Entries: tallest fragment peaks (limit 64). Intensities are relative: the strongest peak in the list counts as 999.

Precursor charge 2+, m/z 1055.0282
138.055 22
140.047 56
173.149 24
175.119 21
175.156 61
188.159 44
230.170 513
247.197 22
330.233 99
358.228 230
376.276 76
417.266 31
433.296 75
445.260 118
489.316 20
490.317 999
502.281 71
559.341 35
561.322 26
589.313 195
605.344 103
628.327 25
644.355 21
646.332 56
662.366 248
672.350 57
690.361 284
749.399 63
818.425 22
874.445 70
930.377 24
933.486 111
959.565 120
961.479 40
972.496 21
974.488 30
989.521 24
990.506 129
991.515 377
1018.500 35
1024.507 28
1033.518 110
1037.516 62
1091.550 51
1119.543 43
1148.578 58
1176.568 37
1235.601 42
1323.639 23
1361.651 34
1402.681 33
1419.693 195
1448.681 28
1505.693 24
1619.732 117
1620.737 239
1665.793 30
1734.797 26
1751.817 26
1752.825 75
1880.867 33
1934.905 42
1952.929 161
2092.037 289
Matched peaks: 376.276 (y1); 433.296 (y2); 490.317 (y3); 605.344 (y4); 662.366 (y5); 749.399 (y6); 933.486 (y8); 990.506 (y9); 1091.550 (y10); 1148.578 (y11); 1235.601 (y12); 1419.693 (y14); 1751.817 (y18); 358.228 (b1); 445.260 (b2); 502.281 (b3); 589.313 (b4); 690.361 (b5); 874.445 (b7); 961.479 (b8); 1018.500 (b9); 1119.543 (b10); 1176.568 (b11); 1619.732 (b16); 818.425 (y7-H2O); 972.496 (y9-H2O); 1734.797 (y18-NH3); 672.350 (b5-H2O); 330.233 (a1); 417.266 (a2); 561.322 (a4); 230.170 (cleaved tag)
Interpretation: (tmt)-QSGSTPSSGTGPSSGN(deam)GGK(tmt)
Match confidence: 0.99
Formula: C79[13C]8H143N23[15N]2O35 | Monoisotopic mass: 2108.0388 Da | Share of listed intensity explained: 66% | Backbone bonds with an ion: 16 of 18 | Precursor neutral mass: 2108.042 Da | Order not fixed by the main ion series: P6-S7, P12-S13

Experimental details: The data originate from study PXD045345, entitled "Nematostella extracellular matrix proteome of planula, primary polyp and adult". The sample comes from Nematostella vectensis. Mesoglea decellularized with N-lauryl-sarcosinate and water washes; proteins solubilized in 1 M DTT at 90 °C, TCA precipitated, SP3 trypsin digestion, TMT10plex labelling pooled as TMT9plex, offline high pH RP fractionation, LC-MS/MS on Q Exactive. Conditions of this sample: material: decellularized mesoglea (extracellular matrix). The peptides come from proteins digested with trypsin. The data come from Q Exactive.